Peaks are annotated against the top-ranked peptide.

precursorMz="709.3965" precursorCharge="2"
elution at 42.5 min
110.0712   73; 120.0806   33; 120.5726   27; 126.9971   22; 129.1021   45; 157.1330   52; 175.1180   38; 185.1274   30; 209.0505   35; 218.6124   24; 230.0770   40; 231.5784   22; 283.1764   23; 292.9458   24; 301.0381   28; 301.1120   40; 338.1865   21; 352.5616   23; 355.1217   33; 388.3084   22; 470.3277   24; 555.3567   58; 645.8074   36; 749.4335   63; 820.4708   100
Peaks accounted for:
| m/z | ion |
|---|---|
| 110.0712 | immonium H |
| 157.1330 | a_2 |
| 175.1180 | y_1 |
| 185.1274 | b_2 |
| 230.0770 | int ND |
| 301.1120 | int NDA |
| 555.3567 | y_5 |
| 749.4335 | y_7 |
| 820.4708 | y_8 |
Best match: ALNDAIAGHPVLAR, 90%
Mods: none | Calculated monoisotopic mass: 1416.7837 Da | Mass error: -3.7 ppm | Cleavages seen: 5 of 13 | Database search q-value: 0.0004 | From protein: Orotate phosphoribosyltransferase (Modular protein) (NITMOv2_4557, A0A0K2GJ23) | Species: Nitrospira moscoviensis | Stretches of unproven order: A1-L2, N3-I6, G8-H9, P10-A13

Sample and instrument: Sample origin: Nitrospira moscoviensis. Sample conditions: run type: fraction series; strain: M-1; genome: NZ_CP011801.1; material: cells; medium: NOB mineral salts medium with nitrite; setting: membrane bioreactor, steady state; extract: soluble protein fraction, high pH reversed-phase fractionated; fraction: high pH fraction 6. Peptides were generated by digestion with trypsin. Acquisition instrument: Q Exactive.